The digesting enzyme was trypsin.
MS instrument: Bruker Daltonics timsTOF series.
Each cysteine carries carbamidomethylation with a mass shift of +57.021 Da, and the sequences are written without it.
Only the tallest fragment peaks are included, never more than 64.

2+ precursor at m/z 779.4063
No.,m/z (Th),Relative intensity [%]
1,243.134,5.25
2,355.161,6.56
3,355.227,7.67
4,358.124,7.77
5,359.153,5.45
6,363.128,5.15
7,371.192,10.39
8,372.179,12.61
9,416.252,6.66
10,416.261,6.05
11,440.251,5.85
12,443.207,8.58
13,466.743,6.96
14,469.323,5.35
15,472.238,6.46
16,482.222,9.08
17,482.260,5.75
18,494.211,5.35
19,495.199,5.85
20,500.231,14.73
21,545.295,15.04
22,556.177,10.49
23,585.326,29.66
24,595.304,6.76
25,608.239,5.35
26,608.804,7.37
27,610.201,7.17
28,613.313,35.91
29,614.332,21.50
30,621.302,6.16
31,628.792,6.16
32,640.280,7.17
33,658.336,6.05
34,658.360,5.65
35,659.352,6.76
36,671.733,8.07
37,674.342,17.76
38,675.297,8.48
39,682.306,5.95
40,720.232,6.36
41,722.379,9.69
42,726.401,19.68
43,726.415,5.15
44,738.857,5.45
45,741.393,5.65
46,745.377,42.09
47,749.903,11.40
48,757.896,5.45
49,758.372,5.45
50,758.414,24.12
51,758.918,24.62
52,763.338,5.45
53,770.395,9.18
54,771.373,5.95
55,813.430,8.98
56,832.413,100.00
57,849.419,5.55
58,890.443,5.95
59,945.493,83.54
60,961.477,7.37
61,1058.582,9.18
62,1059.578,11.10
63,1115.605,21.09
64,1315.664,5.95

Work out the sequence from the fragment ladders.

A neutral mass of 1556.798 Da follows from the precursor at m/z 779.4063 with charge 2+.

Starting from water plus a proton (19.018), the y series reads from the C-terminus:
y ion 416.261: +397.243 = residues left unassigned
y ion 545.295: +129.034 = E
y ion 674.342: +129.047 = E
y ion 745.377: +71.035 = A
y ion 832.413: +87.036 = S
y ion 945.493: +113.080 = L/I
y ion 1058.582: +113.089 = L/I
y ion 1115.605: +57.023 = G
From the end of the y ladder to the whole peptide (MH+): 442.20 = residues left unassigned

With a proton (1.007) as the starting point, the b ladder from the N-terminus reads:
b2 243.134: +242.127 = possibly E + L/I, or K + N
b3 372.179: +129.045 = E
b4 443.207: +71.028 = A
b5 500.231: +57.024 = G
b6 613.313: +113.082 = L/I
b7 726.401: +113.088 = L/I
b8 813.430: +87.029 = S

From these steps alone: [gap 242.127]EAGLLSAEE[gap 397.243]. I and L are not distinguished.

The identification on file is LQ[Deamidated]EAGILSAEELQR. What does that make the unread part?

242.127: LQ[Deamidated], 242.127 by calculation
397.243: LQR, 397.244 by calculation
The whole peptide comes to 1556.805 Da, against 1556.798 measured.

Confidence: near certain
Annotation: {"243.134": "b2", "371.192": "int ELQ", "372.179": "b3", "416.261": "y3", "443.207": "b4", "472.238": "a5", "482.222": "b5-H2O", "500.231": "b5", "545.295": "y4", "595.304": "b6-H2O", "613.313": "b6", "658.336": "y12²⁺", "674.342": "y5", "726.401": "b7", "745.377": "y6", "770.395": "precursor-H2O²⁺", "813.430": "b8", "832.413": "y7", "945.493": "y8", "1058.582": "y9", "1059.578": "y9 iso1", "1115.605": "y10", "1315.664": "y12"}